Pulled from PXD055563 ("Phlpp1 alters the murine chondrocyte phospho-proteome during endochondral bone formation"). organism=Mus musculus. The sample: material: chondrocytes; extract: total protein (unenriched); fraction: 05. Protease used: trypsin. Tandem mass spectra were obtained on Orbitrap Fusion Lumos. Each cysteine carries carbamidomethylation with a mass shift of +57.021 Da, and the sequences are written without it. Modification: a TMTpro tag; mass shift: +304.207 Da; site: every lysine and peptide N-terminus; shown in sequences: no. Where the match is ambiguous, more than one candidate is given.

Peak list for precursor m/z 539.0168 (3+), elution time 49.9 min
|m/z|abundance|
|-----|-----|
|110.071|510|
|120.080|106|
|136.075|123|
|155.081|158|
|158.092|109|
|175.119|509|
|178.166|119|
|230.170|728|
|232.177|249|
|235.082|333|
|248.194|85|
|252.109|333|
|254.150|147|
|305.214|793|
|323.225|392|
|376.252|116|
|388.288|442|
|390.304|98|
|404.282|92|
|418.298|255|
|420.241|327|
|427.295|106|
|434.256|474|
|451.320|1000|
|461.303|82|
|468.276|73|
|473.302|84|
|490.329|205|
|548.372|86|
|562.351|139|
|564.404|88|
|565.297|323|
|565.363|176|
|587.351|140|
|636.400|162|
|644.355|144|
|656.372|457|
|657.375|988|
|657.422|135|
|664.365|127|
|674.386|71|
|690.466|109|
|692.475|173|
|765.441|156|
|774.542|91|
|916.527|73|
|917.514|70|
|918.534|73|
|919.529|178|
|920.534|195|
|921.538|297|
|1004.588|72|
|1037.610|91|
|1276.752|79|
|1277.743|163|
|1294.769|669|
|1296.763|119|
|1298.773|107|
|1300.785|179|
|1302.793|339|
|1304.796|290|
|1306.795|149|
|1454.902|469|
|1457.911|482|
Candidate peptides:
  ELKAGGK, 0.35
Measured neutral mass: 1614.029 Da
Marked peaks: 305.214 tag ion, 434.256 b1, 451.320 y1, 490.329 b3²⁺, 565.363 y3, 636.400 y4